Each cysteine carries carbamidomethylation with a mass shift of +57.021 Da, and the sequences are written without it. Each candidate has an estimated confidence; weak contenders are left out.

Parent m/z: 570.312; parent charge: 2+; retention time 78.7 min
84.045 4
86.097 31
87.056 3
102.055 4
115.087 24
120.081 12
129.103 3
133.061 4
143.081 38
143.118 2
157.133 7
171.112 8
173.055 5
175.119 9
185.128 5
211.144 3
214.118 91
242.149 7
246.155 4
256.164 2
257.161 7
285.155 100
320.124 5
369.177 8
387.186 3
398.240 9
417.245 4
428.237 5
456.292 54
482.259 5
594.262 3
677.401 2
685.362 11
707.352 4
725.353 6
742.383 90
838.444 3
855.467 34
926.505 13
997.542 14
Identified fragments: 175.12 -> y1 +R, 246.16 -> y2 +A, 456.29 -> y4 +PL, 685.36 -> y6 +ND, 742.38 -> y7 +G, 855.47 -> y8 +L, 428.24 -> y8(2+), 926.51 -> y9 +A, 997.54 -> y10 +A, 143.08 -> b1 +[+43.0058]-V, 214.12 -> b2 +A, 285.16 -> b3 +A, 398.24 -> b4 +L, 725.35 -> y7-NH3, 838.44 -> y8-NH3, 115.09 -> a1, 257.16 -> a3, 143.12 -> internal LG-CO, 157.13 -> internal AL-CO, 171.11 -> internal LG, 185.13 -> internal AL, 211.14 -> internal PL, 242.15 -> internal ALG, 256.16 -> internal AAL, 86.10 -> imm(L/I), 87.06 -> imm(N)
Leading candidate: [+43.0058]-VAALGNDPLAR
Confidence: secure
Calculated monoisotopic mass: 1138.6095 Da
Intensity explained: 90%
Bond coverage: 8 of 10
Protein match: Atrophin-1 (ATN1, P54259)
Stretches of unproven order: N6-D7, P8-L9

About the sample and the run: Material from Homo sapiens was analysed. Experimental condition: strain: U2OS; treatment: hydroxyurea; time: 24 h; extract: His10-SUMO-2 conjugate purification (denaturing). Digested with trypsin. Fragmentation | HCD.